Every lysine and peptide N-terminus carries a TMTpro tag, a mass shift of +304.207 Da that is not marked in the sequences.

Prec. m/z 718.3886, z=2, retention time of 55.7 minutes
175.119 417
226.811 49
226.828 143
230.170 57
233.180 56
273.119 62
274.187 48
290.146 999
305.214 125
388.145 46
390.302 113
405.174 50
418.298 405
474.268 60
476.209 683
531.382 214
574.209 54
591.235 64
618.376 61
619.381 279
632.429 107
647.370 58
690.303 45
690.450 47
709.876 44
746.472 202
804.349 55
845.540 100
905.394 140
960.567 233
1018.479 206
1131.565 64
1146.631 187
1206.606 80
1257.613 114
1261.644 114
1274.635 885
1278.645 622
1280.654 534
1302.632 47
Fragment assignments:
mz,ion
175.12,y1
290.15,y2
405.17,y3
476.21,y4
591.24,y5
690.30,y6
804.35,y7
905.39,y8
1018.48,y9
418.30,b1
531.38,b2
632.43,b3
746.47,b4
845.54,b5
960.57,b6
1146.63,b8
273.12,y2-NH3
388.15,y3-NH3
574.21,y5-NH3
390.30,a1
709.88,precursor-NH3^2+
305.21,tag ion
Top candidate: LITNVDADDR (very strong, 99%)
PTMs: only the fixed ones
Elemental formula: C54[13C]7H103N15[15N]2O22
Calculated monoisotopic mass: 1434.7639 Da
Precursor error: -0.9 ppm
Protein: Cell wall-binding protein associated metalloendopeptidase (Bd0398, Q6MQR2)
Protein positions: 99-108

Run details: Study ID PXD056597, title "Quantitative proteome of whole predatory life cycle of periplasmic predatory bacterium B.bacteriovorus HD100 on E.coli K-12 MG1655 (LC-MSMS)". Organism: Bdellovibrio bacteriovorus HD100. Sample details: strain: HD100 and K-12 MG1655; material: cell pellet; genotype: wild type; medium: Ca/HEPES buffer. Protease: trypsin. Instrument used: Orbitrap Fusion Lumos.